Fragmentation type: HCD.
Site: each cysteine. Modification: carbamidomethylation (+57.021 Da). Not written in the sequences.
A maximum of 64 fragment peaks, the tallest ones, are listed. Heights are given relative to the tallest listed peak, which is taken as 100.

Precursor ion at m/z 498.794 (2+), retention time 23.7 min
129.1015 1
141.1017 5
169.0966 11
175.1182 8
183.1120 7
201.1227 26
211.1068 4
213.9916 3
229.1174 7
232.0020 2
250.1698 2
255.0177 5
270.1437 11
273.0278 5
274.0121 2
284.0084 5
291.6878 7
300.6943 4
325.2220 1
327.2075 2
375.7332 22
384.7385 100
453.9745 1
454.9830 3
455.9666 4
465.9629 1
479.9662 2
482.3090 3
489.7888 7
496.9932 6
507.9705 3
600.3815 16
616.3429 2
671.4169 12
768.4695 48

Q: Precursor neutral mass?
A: The m/z less the proton mass (1.00728), all multiplied by 2, is 995.573 Da.

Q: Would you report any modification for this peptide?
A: None.

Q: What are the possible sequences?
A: EVPATPVKR (99%)

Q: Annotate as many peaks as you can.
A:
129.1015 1 ?
141.1017 5 internal PA-CO
169.0966 11 internal PA
175.1182 8 y1
183.1120 7 ?
201.1227 26 a2
211.1068 4 b2-H2O
213.9916 3 ?
229.1174 7 b2
232.0020 2 ?
250.1698 2 y4 2+
255.0177 5 ?
270.1437 11 internal PAT
273.0278 5 ?
274.0121 2 ?
284.0084 5 ?
291.6878 7 y5-H2O 2+
300.6943 4 y5 2+
325.2220 1 internal PVK
327.2075 2 y6-H2O 2+
375.7332 22 y7-H2O 2+
384.7385 100 y7 2+
453.9745 1 ?
454.9830 3 ?
455.9666 4 ?
465.9629 1 ?
479.9662 2 ?
482.3090 3 y4-NH3
489.7888 7 prec-H2O 2+
496.9932 6 ?
507.9705 3 ?
600.3815 16 y5
616.3429 2 ?
671.4169 12 y6
768.4695 48 y7

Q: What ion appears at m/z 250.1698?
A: At m/z 250.1698: y4 2+, corresponding to the last 4 residues (PVKR), charge 2+.